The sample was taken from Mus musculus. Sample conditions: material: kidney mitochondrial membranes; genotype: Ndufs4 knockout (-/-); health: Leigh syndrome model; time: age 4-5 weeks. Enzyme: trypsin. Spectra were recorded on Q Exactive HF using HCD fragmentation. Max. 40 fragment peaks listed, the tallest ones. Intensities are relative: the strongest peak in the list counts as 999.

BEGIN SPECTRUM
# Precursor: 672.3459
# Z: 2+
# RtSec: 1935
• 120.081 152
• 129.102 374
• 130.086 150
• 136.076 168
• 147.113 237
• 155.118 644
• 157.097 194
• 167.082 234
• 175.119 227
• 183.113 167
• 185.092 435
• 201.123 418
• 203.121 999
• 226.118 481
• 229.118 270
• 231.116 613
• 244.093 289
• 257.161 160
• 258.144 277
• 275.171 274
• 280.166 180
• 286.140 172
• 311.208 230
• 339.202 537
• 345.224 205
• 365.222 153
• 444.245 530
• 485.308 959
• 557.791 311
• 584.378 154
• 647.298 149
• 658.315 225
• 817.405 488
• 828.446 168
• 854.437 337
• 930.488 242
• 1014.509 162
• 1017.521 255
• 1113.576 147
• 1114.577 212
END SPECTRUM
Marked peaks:
147.113  y1 +K
275.171  y2 +Q
485.308  y4 +PI
584.378  y5 +V
828.446  y7 +N[Deamidated]E
1014.509  y9 +DA
1113.576  y10 +V
231.116  b2 +VM
129.102  y1-H2O
130.086  y1-NH3
257.161  y2-H2O
258.144  y2-NH3
203.121  a2
286.140  internal VDA
339.202  internal PIQ
Best hit: VMVDAN[Deamidated]EVPIQK
How sure: good
Could also be: n/a
Mods: deamidation on N6; Calculated mass: 1342.6803 Da; Precursor mass error: -2.2 ppm; From protein: Glycine amidinotransferase, mitochondrial (Gatm, Q9D964); Organism: Mus musculus; Precursor neutral mass: 1342.677 Da; Stretches of unproven order: V1-M2, D4-A5, N6-E7, P9-I10